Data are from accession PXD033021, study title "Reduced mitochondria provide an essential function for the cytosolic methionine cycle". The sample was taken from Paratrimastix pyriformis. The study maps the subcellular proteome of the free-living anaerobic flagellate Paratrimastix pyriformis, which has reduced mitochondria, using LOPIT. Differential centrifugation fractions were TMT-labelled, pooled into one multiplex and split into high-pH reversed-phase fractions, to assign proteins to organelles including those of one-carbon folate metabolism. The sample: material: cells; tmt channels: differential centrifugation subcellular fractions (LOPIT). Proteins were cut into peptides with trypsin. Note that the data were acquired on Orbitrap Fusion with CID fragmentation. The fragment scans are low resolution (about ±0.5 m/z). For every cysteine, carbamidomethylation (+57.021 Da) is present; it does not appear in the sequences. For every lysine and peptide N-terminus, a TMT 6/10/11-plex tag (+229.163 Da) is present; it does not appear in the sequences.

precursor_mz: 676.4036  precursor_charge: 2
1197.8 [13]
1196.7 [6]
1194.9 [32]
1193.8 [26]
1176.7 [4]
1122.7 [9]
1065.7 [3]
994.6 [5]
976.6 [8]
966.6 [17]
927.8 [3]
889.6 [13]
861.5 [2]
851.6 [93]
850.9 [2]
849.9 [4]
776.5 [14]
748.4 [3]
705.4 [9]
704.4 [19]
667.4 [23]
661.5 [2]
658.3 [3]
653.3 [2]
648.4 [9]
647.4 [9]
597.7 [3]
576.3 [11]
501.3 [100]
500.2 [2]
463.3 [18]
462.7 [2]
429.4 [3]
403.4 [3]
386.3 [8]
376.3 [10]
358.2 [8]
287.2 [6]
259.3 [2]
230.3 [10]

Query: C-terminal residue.
Lysine, written K.

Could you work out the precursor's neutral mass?
That works out to 1350.793 Da: (m/z − 1.00728) × 2.

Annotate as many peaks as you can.
376.3 [y(1)], 463.3 [y(2)], 576.3 [y(3)], 647.4 [y(4)], 704.4 [y(5)], 851.6 [y(6)], 966.6 [y(7)], 1065.7 [y(8)], 287.2 [b(1)], 386.3 [b(2)], 501.3 [b(3)], 648.4 [b(4)], 776.5 [b(6)], 889.6 [b(7)], 976.6 [b(8)], 259.3 [a(1)], 861.5 [a(7)], 667.4 [prec-H2O++]

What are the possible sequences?
GVDFGALSK - 0.99

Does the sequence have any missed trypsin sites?
The peptide contains none.